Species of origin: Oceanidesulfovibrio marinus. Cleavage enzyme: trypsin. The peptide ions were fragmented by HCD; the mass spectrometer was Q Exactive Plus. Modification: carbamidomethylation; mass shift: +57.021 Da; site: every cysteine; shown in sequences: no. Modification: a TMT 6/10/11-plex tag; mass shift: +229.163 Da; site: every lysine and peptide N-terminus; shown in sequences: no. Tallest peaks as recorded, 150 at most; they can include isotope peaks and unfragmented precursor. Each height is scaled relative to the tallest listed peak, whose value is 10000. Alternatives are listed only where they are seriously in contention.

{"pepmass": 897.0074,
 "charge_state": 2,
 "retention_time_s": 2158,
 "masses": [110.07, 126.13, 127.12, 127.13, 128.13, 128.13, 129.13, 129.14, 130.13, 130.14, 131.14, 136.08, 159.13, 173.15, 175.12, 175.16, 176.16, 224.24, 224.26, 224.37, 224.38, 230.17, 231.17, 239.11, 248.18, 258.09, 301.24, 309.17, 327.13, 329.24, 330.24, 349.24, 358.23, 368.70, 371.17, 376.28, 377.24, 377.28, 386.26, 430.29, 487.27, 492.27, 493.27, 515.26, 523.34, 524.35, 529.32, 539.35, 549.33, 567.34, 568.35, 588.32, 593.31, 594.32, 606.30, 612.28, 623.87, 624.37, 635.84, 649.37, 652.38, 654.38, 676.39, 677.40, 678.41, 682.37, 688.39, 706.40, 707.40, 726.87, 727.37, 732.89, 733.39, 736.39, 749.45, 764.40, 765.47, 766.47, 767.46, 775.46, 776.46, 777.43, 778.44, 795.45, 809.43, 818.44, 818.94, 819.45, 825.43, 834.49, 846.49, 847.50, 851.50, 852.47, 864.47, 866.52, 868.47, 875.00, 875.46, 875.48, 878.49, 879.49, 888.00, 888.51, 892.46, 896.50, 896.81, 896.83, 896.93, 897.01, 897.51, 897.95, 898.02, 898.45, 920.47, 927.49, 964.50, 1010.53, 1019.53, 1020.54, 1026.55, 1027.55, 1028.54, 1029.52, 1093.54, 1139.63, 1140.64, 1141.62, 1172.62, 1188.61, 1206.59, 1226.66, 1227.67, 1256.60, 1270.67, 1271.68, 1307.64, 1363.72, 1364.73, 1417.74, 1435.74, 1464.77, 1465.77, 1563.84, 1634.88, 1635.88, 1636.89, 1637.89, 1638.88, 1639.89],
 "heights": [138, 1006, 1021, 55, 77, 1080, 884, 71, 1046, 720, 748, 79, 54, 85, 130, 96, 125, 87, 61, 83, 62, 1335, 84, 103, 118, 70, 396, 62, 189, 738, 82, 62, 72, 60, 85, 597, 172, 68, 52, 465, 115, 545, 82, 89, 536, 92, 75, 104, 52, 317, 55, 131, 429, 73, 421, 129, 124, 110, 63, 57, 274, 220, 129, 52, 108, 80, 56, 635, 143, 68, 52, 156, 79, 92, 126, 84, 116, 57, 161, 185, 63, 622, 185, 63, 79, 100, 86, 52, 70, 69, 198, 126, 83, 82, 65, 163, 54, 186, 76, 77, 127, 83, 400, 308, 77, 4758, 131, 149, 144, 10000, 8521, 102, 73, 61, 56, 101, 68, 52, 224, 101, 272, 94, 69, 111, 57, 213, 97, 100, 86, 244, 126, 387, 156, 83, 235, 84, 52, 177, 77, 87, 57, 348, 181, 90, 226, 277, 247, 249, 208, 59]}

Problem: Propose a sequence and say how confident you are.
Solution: VTHSLCTLEFK
Estimated probability: 99%

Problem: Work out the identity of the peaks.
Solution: [(110.07, "immonium H"), (126.13, "reporter ion"), (127.12, "reporter ion"), (127.13, "reporter ion"), (128.13, "reporter ion"), (128.13, "reporter ion"), (129.13, "reporter ion"), (129.14, "reporter ion"), (130.13, "reporter ion"), (130.14, "reporter ion"), (131.14, "reporter ion"), (230.17, "intact tag"), (231.17, "intact tag 13C"), (239.11, "TH internal"), (301.24, "a1"), (329.24, "b1"), (330.24, "b1 13C"), (376.28, "y1"), (377.28, "y1 13C"), (430.29, "b2"), (523.34, "y2"), (524.35, "y2 13C"), (539.35, "a3"), (549.33, "b3-H2O"), (567.34, "b3"), (568.35, "b3 13C"), (635.84, "b9 2+"), (652.38, "y3"), (654.38, "b4"), (682.37, "y9 2+"), (732.89, "y10 2+"), (733.39, "y10 2+ 13C"), (749.45, "b5-H2O"), (765.47, "y4"), (766.47, "y4 13C"), (767.46, "b5"), (866.52, "y5"), (888.00, "parent-H2O 2+"), (888.51, "parent-H2O 2+ 13C"), (897.01, "parent 2+"), (897.51, "parent 2+ 13C"), (898.02, "parent 2+ 13C2"), (927.49, "b6"), (1010.53, "b7-H2O"), (1026.55, "y6"), (1027.55, "y6 13C"), (1028.54, "b7"), (1139.63, "y7"), (1140.64, "y7 13C"), (1141.62, "b8"), (1226.66, "y8"), (1227.67, "y8 13C"), (1270.67, "b9"), (1271.68, "b9 13C"), (1363.72, "y9"), (1364.73, "y9 13C"), (1417.74, "b10"), (1464.77, "y10"), (1465.77, "y10 13C")]

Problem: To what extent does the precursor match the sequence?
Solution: m/z calculated: 897.0052. Resulting error: +2.4 ppm.

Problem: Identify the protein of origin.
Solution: Glutamine--tRNA ligase (glnS, A0ABX6NML9), residues 229 to 239.

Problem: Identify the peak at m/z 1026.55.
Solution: mz=1026.55; ion=y6; description=the last 6 residues (CTLEFK), charge 1+